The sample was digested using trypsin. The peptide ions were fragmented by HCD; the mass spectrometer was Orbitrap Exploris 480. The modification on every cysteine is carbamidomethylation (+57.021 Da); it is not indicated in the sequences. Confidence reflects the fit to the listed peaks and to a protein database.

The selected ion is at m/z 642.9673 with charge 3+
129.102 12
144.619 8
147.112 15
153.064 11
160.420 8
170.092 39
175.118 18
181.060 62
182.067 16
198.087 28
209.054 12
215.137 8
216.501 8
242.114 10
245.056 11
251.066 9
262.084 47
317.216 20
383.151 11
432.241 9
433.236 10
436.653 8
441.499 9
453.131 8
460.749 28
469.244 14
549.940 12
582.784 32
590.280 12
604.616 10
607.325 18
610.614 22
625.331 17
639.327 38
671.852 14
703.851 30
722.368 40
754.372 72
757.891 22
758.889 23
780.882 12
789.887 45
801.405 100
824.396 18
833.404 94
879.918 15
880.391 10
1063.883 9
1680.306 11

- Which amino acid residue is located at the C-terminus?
  Arginine [R].

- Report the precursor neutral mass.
  It is 1925.880 Da, since (m/z − 1.00728) × 3 gives that value.

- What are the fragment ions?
  175.118: y1 +R, 460.749: y7²⁺, 582.784: y9²⁺ +ED, 639.327: y10²⁺ +I, 703.851: y11²⁺ +E, 754.372: y12²⁺ +T, 789.887: y13²⁺ +A, 833.404: y14²⁺ +S, 262.084: b2 +NM(ox), 607.325: y10-CH4SO²⁺, 671.852: y11-CH4SO²⁺, 722.368: y12-CH4SO²⁺, 757.891: y13-CH4SO²⁺, 780.882: y13-H2O²⁺, 801.405: y14-CH4SO²⁺, 824.396: y14-H2O²⁺, 198.087: b2-CH4SO, 245.056: b2-NH3

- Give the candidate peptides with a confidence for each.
  NM(ox)SATEIEDM(ox)ETVLRR
Match confidence: almost certain, 99%

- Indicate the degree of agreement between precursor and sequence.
  m/z calculated: 642.9680. Resulting error: -1.1 ppm.

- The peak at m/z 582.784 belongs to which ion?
  It is y9²⁺ at m/z 582.784: the last 9 residues (EDMETVLRR), charge 2+.

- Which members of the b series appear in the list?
  b2.

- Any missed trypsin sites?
  The missed-cleavage count is 1, with no cut after R15.